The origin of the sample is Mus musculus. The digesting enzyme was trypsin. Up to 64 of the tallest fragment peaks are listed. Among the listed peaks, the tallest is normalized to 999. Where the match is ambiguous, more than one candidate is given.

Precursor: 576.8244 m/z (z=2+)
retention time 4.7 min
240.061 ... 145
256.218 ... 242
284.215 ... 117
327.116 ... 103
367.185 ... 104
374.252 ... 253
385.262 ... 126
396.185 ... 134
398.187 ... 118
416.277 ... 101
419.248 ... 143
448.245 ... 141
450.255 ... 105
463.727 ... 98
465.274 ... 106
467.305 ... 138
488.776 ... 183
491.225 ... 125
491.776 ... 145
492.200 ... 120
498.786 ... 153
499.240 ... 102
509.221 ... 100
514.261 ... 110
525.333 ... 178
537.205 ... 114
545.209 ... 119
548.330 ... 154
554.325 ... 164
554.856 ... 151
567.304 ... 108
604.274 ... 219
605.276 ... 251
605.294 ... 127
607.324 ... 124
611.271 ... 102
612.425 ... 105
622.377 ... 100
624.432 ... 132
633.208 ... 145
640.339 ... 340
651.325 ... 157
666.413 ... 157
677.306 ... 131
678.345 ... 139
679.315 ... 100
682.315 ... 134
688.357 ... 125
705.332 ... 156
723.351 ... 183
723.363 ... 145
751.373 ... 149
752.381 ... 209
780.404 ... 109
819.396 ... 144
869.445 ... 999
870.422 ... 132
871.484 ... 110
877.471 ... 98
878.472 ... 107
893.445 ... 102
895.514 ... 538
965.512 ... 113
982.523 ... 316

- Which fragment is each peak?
    640.339 y5
  869.445 y7
  982.523 y8
  893.445 b7
  751.373 y6-NH3

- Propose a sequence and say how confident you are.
  [+57.0215]-LLTQHENIK (0.85)

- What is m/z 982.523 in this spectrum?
  You are looking at y8 at m/z 982.523, which corresponds to the last 8 residues (LTQHENIK), charge 1+.